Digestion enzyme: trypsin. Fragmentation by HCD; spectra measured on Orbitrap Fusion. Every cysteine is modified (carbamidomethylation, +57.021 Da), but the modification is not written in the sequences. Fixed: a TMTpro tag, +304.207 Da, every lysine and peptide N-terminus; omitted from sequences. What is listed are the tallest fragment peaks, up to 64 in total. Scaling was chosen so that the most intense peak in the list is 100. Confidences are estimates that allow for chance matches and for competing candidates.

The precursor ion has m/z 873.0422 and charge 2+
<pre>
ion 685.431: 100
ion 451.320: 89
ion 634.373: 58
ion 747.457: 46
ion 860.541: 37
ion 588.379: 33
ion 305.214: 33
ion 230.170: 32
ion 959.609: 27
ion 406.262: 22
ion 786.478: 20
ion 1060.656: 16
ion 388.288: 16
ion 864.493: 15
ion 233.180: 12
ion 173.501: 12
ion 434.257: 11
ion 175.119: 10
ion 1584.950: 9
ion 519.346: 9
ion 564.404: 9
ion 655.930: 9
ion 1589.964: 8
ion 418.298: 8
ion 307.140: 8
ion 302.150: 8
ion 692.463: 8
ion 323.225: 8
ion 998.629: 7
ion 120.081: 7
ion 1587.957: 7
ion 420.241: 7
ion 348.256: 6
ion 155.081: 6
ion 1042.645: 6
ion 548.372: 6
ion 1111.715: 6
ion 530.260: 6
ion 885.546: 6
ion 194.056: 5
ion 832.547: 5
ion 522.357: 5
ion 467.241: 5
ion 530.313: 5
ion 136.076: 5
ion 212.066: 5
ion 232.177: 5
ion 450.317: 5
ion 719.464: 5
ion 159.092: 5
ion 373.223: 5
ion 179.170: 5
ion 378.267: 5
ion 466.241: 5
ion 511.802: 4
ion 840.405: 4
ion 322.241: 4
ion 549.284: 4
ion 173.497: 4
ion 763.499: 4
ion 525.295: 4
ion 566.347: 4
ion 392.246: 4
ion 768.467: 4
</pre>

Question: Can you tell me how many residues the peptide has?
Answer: Peptide length = 10 residues.

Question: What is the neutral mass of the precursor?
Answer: The m/z less the proton mass (1.00728), all multiplied by 2, is 1744.070 Da.

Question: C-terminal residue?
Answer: K, lysine.

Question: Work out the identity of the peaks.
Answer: 451.320: y(1), 588.379: y(2), 685.431: y(3), 786.478: y(4), 885.546: y(5), 998.629: y(6), 1111.715: y(7), 406.262: b(1), 519.346: b(2), 634.373: b(3), 747.457: b(4), 860.541: b(5), 959.609: b(6), 1060.656: b(7), 768.467: y(4)-H2O, 1042.645: b(7)-H2O, 378.267: a(1), 719.464: a(4), 832.547: a(5), 305.214: cleaved tag

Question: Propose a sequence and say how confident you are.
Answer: TLDLLVTPHK
Match probability: 0.99